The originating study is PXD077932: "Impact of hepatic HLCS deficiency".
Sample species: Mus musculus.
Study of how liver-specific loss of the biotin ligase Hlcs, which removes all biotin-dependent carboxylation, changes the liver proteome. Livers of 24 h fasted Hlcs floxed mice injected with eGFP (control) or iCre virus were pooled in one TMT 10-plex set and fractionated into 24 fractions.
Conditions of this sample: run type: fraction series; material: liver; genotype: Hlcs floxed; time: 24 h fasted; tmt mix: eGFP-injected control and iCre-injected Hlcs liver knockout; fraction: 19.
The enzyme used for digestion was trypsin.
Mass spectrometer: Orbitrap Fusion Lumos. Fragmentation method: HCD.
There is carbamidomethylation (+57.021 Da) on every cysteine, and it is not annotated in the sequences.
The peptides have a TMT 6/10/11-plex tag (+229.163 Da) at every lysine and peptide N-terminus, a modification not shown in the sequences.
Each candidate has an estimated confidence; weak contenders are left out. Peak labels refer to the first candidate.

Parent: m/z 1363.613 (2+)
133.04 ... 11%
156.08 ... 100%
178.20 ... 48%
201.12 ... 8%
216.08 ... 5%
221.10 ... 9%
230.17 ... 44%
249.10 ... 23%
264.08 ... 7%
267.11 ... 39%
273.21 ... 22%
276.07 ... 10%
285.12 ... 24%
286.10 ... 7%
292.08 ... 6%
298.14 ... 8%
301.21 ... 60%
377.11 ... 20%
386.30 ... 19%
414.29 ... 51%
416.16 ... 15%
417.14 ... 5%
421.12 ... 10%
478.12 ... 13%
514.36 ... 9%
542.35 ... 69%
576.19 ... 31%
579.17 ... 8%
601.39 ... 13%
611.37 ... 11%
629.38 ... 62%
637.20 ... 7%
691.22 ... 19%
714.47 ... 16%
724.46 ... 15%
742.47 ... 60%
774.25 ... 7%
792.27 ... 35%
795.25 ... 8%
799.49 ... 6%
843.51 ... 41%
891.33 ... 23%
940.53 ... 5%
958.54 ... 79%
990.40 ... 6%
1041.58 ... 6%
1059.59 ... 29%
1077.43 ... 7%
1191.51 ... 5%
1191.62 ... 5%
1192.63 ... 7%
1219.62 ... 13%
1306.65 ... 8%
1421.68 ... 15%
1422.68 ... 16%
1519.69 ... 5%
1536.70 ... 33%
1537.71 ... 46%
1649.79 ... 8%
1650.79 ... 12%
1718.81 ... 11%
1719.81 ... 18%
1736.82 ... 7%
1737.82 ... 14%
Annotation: 156.08 y1, 285.12 y2, 416.16 y3, 576.19 y4, 691.22 y5, 792.27 y6, 891.33 y7, 990.40 y8, 1077.43 y9, 301.21 b1, 414.29 b2, 542.35 b3, 629.38 b4, 742.47 b5, 843.51 b6, 958.54 b7, 1059.59 b8, 1219.62 b9, 1306.65 b10, 1421.68 b11, 1536.70 b12, 1649.79 b13, 1736.82 b14, 267.11 y2-H2O, 774.25 y6-H2O, 611.37 b4-H2O, 724.46 b5-H2O, 940.53 b7-H2O, 1041.58 b8-H2O, 1519.69 b12-NH3, 1718.81 b14-H2O, 273.21 a1, 386.30 a2, 514.36 a3, 601.39 a4, 714.47 a5, 1191.62 a9, 201.12 internal-SL, 264.08 internal-CM-CO, 276.07 internal-DC, 292.08 internal-CM, 377.11 internal-DTC, 421.12 internal-CME, 478.12 internal-CSDD, 133.04 imm C(cam), 230.17 intact tag, 1192.63 a9 isotope, 1422.68 b11 isotope, 1537.71 b12 isotope, 1650.79 b13 isotope, 1719.81 b14-H2O isotope, 1737.82 b14 isotope
Plausible peptides:
#1 AIQSLTDTCSDDLSVVTDCMEH: 0.99
Mods: only the fixed ones; Chemical formula: C107[13C]4H181N28[15N]O44S3; Calculated monoisotopic mass: 2725.2084 Da; Bond coverage: 21 of 21; Protein match: Retinol dehydrogenase 7 (Rdh7, O88451); Protein positions: 248-269; Taxon: Mus musculus; Order not fixed by the main ion series: none